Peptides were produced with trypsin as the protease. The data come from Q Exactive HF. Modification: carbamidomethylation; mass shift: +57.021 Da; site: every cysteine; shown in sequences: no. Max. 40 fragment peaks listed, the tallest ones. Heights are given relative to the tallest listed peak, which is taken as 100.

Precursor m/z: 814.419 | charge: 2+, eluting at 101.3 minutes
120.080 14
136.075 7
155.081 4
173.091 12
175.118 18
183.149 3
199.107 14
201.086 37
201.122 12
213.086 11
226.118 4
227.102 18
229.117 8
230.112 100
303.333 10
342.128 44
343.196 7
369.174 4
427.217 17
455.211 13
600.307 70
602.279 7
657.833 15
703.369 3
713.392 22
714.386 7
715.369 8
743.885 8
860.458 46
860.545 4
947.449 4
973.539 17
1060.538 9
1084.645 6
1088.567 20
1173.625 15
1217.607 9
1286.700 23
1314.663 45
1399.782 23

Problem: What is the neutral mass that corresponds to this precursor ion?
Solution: The value is 1626.823 Da, the product of (m/z − 1.00728) and 2.

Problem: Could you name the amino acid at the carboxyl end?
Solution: Arginine [R].

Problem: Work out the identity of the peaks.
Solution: y1 +R = 175.118; y5 = 600.307; y6 +L = 713.392; y7 +F = 860.458; y8 +I = 973.539; y9 +D = 1088.567; y10 +E = 1217.607; y11 +P = 1314.663; y11²⁺ = 657.833; b2 +AE = 201.086; a2 = 173.091; internal PE-CO = 199.107; internal DI-CO = 201.122; internal PQ = 226.118; internal PE = 227.102; internal DI = 229.117; internal PED = 342.128; internal IPED = 455.211; internal PEDIF = 602.279; imm. F = 120.080

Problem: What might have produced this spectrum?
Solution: AEIPEDIFLPQAER
Conf.: 99%
Runners-up: -

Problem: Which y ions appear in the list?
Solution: y1, y5, y6, y7, y8, y9, y10 and y11.

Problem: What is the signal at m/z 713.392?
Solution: That peak, m/z 713.392, is y6: the last 6 residues (LPQAER), charge 1+.